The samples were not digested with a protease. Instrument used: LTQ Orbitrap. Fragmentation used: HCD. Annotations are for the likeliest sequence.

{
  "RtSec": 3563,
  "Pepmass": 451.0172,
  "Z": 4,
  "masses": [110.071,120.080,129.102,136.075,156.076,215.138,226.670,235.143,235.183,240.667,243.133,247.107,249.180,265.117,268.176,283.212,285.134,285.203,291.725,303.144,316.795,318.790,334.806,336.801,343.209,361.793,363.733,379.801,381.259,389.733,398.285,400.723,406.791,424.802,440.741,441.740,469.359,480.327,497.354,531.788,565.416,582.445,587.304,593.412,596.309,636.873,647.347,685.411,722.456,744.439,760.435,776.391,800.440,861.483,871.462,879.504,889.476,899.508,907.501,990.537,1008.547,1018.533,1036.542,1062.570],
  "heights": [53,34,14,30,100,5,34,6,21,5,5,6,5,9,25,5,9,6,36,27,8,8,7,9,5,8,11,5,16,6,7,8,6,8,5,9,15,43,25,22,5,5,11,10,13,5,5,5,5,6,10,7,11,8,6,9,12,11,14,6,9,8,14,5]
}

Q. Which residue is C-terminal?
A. Residue: histidine (H).

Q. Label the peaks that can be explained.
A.
mz,ion
110.07,imm. H
120.08,imm. F
136.08,imm. Y
156.08,y1
215.14,internal-IE-CO
240.67,b4-NH3^2+
243.13,internal-IE
249.18,b4^2+
268.18,b2-NH3
285.13,y2-H2O
285.20,b2
303.14,y2
343.21,y5^2+
381.26,b3-NH3
398.29,b3
400.72,y6^2+
441.74,y7-NH3^2+
469.36,a4
480.33,b4-NH3
497.35,b4
531.79,y8^2+
587.30,y9-H2O^2+
593.41,b5-NH3
596.31,y9^2+
636.87,b10^2+
685.41,y5
722.46,b6-NH3
800.44,y6
899.51,y7
1062.57,y8

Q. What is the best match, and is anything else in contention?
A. KRIVIEYVDRIIFH
Probability: 0.99

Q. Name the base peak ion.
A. The signal at m/z 156.076 corresponds to y1, namely the last residue (H), charge 1+.

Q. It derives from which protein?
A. Complement factor I (CFI, P05156), residues 405 to 418.

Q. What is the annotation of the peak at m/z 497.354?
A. At m/z 497.354 the ion is b4, which denotes the first 4 residues (KRIV), charge 1+.

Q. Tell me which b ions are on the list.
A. b2, b3, b4 and b10.